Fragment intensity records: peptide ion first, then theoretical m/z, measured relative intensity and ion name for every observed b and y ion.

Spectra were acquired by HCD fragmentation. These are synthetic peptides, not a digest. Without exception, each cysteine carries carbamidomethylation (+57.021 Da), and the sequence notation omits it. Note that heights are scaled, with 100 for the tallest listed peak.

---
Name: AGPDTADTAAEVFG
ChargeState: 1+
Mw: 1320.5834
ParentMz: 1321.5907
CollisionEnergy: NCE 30
Mz: [1000.4218, 341.1456, 628.2573, 800.3421, 871.3792, 442.1932, 513.2303, 729.3050, 1099.4902]
I: [100, 77, 77, 73, 64, 61, 60, 60, 39]
label: ["b11", "b4", "b7", "b9", "b10", "b5", "b6", "b8", "b12"]

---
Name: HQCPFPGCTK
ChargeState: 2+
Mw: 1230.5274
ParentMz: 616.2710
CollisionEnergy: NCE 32
Mz: [562.2654, 266.1248, 806.3865, 966.4172, 670.2766, 709.3338, 147.1128, 248.1605, 426.1554, 465.2126, 408.1911, 1094.4757, 824.3508, 984.3815, 547.7415, 403.6969, 1085.4292]
I: [100, 50, 48, 33, 21, 12, 11, 10, 8, 7, 6, 6, 5, 4, 3, 2, 2]
label: ["y5", "b2", "y7", "y8", "b5", "y6", "y1", "y2", "b3", "y4", "y3", "y9", "b7", "b8", "y9^2", "y7^2", "b9"]

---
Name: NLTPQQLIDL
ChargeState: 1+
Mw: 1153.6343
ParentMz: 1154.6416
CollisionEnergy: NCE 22
Mz: [826.4669, 908.5200, 795.4359, 927.5146, 1023.5469, 682.3519, 601.3555]
I: [100, 48, 29, 15, 15, 6, 5]
label: ["y7", "b8", "b7", "y8", "b9", "b6", "y5"]

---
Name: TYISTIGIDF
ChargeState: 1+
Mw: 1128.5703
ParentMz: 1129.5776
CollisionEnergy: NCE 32
Mz: [265.1183, 378.2024, 281.1132, 465.2344, 564.3028, 566.2820, 736.3876, 166.0863, 394.1973, 451.2187, 679.3661]
I: [100, 51, 18, 10, 5, 5, 3, 2, 2, 2, 2]
label: ["b2", "b3", "y2", "b4", "y5", "b5", "b7", "y1", "y3", "y4", "b6"]

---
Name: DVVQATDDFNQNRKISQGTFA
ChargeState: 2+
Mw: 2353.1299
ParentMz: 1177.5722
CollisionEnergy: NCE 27
Mz: [1070.5245, 980.4796, 1020.9903, 1133.0483, 215.1026, 813.4052, 1120.0587, 610.2831, 314.1711, 513.2667, 956.9610, 442.2296, 1059.5142, 921.4424, 872.9343, 844.3683, 523.2511, 755.8917, 614.3144, 1008.9903, 1363.7076, 916.4503, 991.4367, 1121.6062, 729.3414, 870.9186, 723.3672, 851.4622, 1007.5632, 1249.6648, 1510.7761, 237.1234, 395.1925]
I: [100, 88, 83, 81, 77, 72, 70, 69, 62, 58, 54, 50, 50, 43, 42, 33, 24, 24, 21, 21, 21, 20, 20, 20, 17, 17, 16, 15, 15, 15, 14, 9, 8]
label: ["y19^2", "b17^2", "y18^2", "b20^2", "b2", "y14^2", "y20^2", "y6", "b3", "b5", "y17^2", "b4", "b19^2", "y16^2", "b15^2", "b8", "y5", "y13^2", "b6", "b18^2", "y12", "b16^2", "b9", "y10", "b7", "y15^2", "y7", "y8", "y9", "y11", "y13", "y2", "y4"]

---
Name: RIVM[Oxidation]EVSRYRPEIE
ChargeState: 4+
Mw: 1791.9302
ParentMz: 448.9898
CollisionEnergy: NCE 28
Mz: [511.6049, 639.3279, 369.2609, 549.2996, 148.0604, 574.8066, 270.1924, 525.2723, 712.8456, 516.2963, 645.3389, 258.6518, 468.5907, 575.8055, 261.1445, 416.2233, 487.2399]
I: [100, 47, 40, 30, 26, 22, 21, 20, 15, 6, 6, 5, 2, 2, 1, 1, 1]
label: ["b12^3", "y10^2", "b3", "b13^3", "y1", "y9^2", "b2", "y8^2", "y11^2", "b4", "b5", "b4^2", "b11^3", "b9^2", "y2", "b7^2", "y4"]